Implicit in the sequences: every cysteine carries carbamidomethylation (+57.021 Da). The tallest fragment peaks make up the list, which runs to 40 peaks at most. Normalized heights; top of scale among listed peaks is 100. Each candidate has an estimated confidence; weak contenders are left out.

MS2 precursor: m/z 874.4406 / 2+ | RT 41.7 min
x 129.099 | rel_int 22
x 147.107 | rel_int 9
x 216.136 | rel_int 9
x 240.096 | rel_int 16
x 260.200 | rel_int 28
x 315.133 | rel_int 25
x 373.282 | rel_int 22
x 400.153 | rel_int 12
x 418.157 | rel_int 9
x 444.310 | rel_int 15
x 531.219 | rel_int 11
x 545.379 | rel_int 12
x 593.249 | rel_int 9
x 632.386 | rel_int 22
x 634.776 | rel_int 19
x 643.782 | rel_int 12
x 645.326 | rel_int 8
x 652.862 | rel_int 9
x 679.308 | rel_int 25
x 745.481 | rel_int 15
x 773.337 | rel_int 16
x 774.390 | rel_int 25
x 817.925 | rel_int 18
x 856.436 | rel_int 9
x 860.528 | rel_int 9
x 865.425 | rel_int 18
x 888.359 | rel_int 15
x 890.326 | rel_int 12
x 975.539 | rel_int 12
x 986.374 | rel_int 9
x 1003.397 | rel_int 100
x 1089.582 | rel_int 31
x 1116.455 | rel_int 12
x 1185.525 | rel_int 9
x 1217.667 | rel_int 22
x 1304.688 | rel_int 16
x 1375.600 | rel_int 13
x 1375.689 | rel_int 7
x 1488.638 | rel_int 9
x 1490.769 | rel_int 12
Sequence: [Acetyl]-ASGGESKNDDLSTAILK 0.99
Molecular formula: C72H122N20O30
Theoretical neutral mass: 1746.8636 Da
Error: +1.8 ppm
Cleavages seen: 14 of 16
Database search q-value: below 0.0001
Observed mass: 1746.867 Da
Ions assigned: 260.200 -> y2; 373.282 -> y3; 444.310 -> y4; 632.386 -> y6; 745.481 -> y7; 975.539 -> y9; 1089.582 -> y10; 1217.667 -> y11; 1304.688 -> y12; 652.862 -> y12 2+; 1490.769 -> y14; 774.390 -> y15 2+; 817.925 -> y16 2+; 315.133 -> b4; 773.337 -> b8; 888.359 -> b9; 1003.397 -> b10; 1375.600 -> b14; 240.096 -> b3-H2O; 986.374 -> b10-NH3; 1185.525 -> b12-H2O; 593.249 -> b12-H2O 2+; 643.782 -> b13-H2O 2+; 679.308 -> b14-H2O 2+; 865.425 -> prec-H2O 2+; 216.136 -> int. SK

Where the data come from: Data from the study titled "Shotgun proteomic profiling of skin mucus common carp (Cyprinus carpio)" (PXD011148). Taxon: Cyprinus carpio. Experimental condition: material: skin mucus; treatment: Ichthyophthirius multifiliis exposure by cohabitation; time: 1 day post-exposure; group: exposed 1 day. Proteolytic enzyme: trypsin. Spectrometer: TripleTOF 5600.